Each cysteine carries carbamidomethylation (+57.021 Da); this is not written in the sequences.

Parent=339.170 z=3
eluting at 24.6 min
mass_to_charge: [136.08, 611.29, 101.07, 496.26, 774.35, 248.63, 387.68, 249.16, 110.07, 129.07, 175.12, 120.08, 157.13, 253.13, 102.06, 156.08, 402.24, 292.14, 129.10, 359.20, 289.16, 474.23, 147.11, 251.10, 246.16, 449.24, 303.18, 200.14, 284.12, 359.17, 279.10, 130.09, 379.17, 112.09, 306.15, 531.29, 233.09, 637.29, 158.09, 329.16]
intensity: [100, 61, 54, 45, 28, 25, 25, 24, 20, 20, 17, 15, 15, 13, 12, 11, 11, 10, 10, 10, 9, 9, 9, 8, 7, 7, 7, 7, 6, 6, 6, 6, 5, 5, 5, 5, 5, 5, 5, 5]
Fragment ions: 156.08 = y1, 253.13 = y2, 496.26 = y4, 248.63 = y4++, 611.29 = y5, 306.15 = y5++, 774.35 = y6, 387.68 = y6++, 129.07 = b2, 379.17 = y6-NH3++, 101.07 = a2, 251.10 = int(YD-CO), 279.10 = int(YD), 359.17 = int(DSR), 110.07 = immonium H, 112.09 = immonium R-NH3, 136.08 = immonium Y
Assignment: GAIYDSRPH
How sure: 0.99
Modifications: none; Theoretical neutral mass: 1014.4883 Da; Intensity explained: 67%; Bond coverage: 6 of 8; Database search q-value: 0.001; Source protein: glutathione transferase (AXG93_412s1020, A0A176VP93); Taxon: Marchantia polymorpha; Neutral mass: 1014.488 Da; Stretches of unproven order: G1-A2, S6-R7

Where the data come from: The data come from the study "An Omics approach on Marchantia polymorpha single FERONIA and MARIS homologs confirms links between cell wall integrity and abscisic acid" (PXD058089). The specimen is from Marchantia polymorpha. The study compares Marchantia polymorpha knock-down mutants of the FERONIA homolog (Mpfer-1) and the MARIS homolog (Mpmri-1) with wild-type Tak-1 and Tak-2 by transcriptomics and proteomics. It asks how these cell wall integrity components regulate defense and abscisic acid responses. Experimental condition: run type: fraction series; material: thallus with rhizoids; pooled conditions: Tak-1, Tak-2, Mpfer-1, Mpmri-1; extract: strong cation exchange fractionation; fraction: SCX fraction 8. Digested with trypsin. The peptide ions were fragmented by HCD; the mass spectrometer was Q Exactive Plus.